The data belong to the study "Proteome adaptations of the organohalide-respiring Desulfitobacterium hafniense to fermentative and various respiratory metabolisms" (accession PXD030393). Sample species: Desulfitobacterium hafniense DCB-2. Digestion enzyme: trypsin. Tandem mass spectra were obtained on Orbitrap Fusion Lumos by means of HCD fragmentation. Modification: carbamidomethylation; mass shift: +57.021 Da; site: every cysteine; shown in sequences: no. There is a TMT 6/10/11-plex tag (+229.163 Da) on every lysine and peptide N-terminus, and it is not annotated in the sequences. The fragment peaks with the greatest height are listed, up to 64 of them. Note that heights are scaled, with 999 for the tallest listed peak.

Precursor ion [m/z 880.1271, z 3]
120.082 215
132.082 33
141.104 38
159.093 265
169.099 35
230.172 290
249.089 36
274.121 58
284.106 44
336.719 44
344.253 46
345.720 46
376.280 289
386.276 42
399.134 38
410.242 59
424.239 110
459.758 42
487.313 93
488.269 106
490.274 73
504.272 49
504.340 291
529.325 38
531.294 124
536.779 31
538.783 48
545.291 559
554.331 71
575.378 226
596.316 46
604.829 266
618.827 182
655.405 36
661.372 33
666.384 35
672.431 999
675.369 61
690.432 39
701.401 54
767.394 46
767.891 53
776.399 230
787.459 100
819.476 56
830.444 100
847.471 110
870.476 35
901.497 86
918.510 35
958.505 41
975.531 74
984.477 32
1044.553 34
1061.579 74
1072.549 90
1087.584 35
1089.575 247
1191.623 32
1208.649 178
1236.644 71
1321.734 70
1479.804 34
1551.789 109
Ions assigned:
mz,ion
376.280,y1 +K
504.340,y2 +Q
575.378,y3 +A
672.431,y4 +P
336.719,y4 2+
787.459,y5 +D
901.497,y6 +N
1087.584,y7 +W
386.276,b1 +R
847.471,b5
424.239,b5 2+
918.510,b6 +A
459.758,b6 2+
975.531,b7 +G
488.269,b7 2+
1089.575,b8 +N
545.291,b8 2+
1236.644,b9 +F
618.827,b9 2+
675.369,b10 2+ +L
1551.789,b12 +SD
776.399,b12 2+
487.313,y2-NH3
655.405,y4-NH3
554.331,b3-NH3
701.401,b4-NH3
830.444,b5-NH3
958.505,b7-NH3
1072.549,b8-NH3
536.779,b8-NH3 2+
767.394,b12-H2O 2+
767.891,b12-NH3 2+
819.476,a5
1061.579,a8
1208.649,a9
141.104,int(PA-CO)
169.099,int(PA)
120.082,F immonium
159.093,W immonium
230.172,whole tag
Leading candidate: RGQFEAGNFLSDWNDPAQK
Match confidence: high
Intensity explained: 81%; Bond coverage: 14 of 18; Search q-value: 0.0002; Source protein: Hydrogenase (NiFe) small subunit HydA (Dhaf_2743, B8FWF7); Protein positions: 236-254